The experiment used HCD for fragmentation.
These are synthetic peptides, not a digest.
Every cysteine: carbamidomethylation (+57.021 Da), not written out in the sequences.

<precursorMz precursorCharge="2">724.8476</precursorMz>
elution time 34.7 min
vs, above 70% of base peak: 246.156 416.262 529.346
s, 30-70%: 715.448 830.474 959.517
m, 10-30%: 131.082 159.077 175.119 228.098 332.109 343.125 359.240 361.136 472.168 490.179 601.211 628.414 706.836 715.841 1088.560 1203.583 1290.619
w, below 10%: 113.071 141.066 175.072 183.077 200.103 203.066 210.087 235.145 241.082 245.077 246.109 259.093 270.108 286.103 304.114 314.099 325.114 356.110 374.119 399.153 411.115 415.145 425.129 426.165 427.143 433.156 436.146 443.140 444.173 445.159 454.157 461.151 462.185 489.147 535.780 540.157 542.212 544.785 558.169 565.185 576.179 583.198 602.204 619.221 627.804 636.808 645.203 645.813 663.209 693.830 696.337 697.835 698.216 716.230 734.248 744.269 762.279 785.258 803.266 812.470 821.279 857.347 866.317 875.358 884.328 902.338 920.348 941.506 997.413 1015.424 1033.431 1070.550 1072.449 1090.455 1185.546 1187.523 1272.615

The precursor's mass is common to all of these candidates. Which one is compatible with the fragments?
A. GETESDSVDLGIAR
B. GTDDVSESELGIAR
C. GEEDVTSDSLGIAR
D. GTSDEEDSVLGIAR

Answer: D

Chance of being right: 99%
Peak labels: {"a2": 131.08, "b2-H2O": 141.07, "b2": 159.08, "int. SD-CO": 175.07, "y1": 175.12, "int. SD": 203.07, "b3-H2O": 228.10, "int. EE-H2O": 241.08, "int. DE": 245.08, "b3": 246.11, "y2": 246.16, "int. EE": 259.09, "int. TSD-H2O": 286.10, "int. TSD": 304.11, "int. SDE-H2O": 314.10, "int. SDE": 332.11, "b4-H2O": 343.13, "int. DEE-H2O": 356.11, "y3": 359.24, "b4": 361.14, "int. DEE": 374.12, "y4": 416.26, "int. TSDE": 433.16, "int. SDEE": 461.15, "a5": 462.19, "b5-H2O": 472.17, "int. DEED": 489.15, "b5": 490.18, "y5": 529.35, "y10-H2O++": 535.78, "y10++": 544.79, "b6-H2O": 601.21, "b6": 619.22, "y6": 628.41, "y12-H2O++": 636.81, "y12++": 645.81, "y13++": 696.34, "y7": 715.45, "prec-H2O++": 715.84, "b7": 734.25, "b8-H2O": 803.27, "y8-H2O": 812.47, "b8": 821.28, "y8": 830.47, "b9-H2O": 902.34, "b9": 920.35, "y9-H2O": 941.51, "y9": 959.52, "b10-H2O": 1015.42, "b10": 1033.43, "y10-H2O": 1070.55, "b11-H2O": 1072.45, "y10": 1088.56, "b11": 1090.46, "y11": 1203.58, "y12-H2O": 1272.62, "y12": 1290.62}